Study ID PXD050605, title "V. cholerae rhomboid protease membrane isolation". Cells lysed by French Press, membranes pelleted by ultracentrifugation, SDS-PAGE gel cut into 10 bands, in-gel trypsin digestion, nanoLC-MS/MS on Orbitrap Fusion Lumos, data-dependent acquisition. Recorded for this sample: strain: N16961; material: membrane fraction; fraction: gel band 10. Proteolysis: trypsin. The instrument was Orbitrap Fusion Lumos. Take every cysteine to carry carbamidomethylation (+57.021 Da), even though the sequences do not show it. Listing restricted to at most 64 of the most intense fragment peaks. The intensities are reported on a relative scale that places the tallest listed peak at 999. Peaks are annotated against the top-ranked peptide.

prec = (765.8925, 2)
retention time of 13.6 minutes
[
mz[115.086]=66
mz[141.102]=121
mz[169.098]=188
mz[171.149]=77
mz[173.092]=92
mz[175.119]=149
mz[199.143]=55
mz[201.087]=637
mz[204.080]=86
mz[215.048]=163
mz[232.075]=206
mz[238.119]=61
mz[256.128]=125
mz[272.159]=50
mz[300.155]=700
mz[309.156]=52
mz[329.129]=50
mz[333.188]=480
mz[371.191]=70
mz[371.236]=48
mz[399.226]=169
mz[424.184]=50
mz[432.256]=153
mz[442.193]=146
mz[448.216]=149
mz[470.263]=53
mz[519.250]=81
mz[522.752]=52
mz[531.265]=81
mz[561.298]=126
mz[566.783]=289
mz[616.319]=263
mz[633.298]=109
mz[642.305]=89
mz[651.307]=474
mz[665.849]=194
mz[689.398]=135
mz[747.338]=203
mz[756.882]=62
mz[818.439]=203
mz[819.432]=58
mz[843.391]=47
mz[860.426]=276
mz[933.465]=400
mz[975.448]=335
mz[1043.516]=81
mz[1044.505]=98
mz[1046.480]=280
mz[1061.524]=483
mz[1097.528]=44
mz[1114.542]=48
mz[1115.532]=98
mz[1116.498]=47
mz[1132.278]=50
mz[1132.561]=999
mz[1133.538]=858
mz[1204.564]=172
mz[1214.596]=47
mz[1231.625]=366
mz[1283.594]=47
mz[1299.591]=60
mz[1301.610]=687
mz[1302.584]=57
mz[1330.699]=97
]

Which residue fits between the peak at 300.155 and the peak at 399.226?
Observed difference: 99.071. Matching residue: valine (V). Residue mass: 99.068.

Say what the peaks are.
175.119: y1, 432.256: y4, 561.298: y5, 689.398: y6, 818.439: y7, 933.465: y8, 1061.524: y9, 531.265: y9 2+, 1132.561: y10, 566.783: y10 2+, 1231.625: y11, 616.319: y11 2+, 1330.699: y12, 665.849: y12 2+, 201.087: b2, 300.155: b3, 399.226: b4, 470.263: b5, 1043.516: y9-H2O, 1044.505: y9-NH3, 522.752: y9-NH3 2+, 1114.542: y10-H2O, 1115.532: y10-NH3, 1214.596: y11-NH3, 173.092: a2, 272.159: a3, 756.882: precursor-H2O 2+, 171.149: VV-CO internal, 199.143: VV internal

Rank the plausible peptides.
AEVVAQDEKESGIR [confident]